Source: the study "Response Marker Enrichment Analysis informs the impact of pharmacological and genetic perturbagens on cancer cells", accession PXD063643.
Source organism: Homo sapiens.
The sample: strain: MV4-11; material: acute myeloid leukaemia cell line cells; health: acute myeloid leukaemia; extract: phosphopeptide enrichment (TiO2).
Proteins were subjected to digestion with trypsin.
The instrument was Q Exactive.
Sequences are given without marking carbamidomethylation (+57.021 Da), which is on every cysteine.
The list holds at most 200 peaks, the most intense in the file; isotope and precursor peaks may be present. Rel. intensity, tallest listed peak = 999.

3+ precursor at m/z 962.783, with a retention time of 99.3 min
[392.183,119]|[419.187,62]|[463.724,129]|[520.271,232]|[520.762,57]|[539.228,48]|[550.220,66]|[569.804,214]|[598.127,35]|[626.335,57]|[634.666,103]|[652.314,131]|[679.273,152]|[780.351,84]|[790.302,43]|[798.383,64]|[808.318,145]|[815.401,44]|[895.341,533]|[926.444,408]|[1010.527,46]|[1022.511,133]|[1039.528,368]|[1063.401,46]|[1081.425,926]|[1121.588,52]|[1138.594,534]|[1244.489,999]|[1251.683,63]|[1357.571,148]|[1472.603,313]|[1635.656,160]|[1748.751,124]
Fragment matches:
419.187	y3+ +EDR
550.220	y4+ +M
679.273	y5+ +E
808.318	y6+ +E
895.341	y7+ +S
1081.425	y8+ +W
1244.489	y9+ +Y
1357.571	y10+ +I
1472.603	y11+ +D
1635.656	y12+ +Y
1748.751	y13+ +L
798.383	b7+
926.444	b8+ +Q
1039.528	b9+ +L
1138.594	b10+ +V
1251.683	b11+ +L
790.302	y6-H2O+
1063.401	y8-H2O+
539.228	b5-NH3+
652.314	b6-NH3+
1022.511	b9-NH3+
392.183	internal LYD
Plausible peptides: {"QPGCLLEQLVLYDIYWSEEMEDR": "99%"}
PTMs: only the fixed ones
Chemical formula: C128H192N30O42S2
Theoretical neutral mass: 2885.3252 Da
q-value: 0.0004
From protein: Ribonuclease inhibitor (RNH1, P13489)
Location: 424-446
Organism: Homo sapiens
Residues whose order the peaks leave open: Q1-E7, E21-R23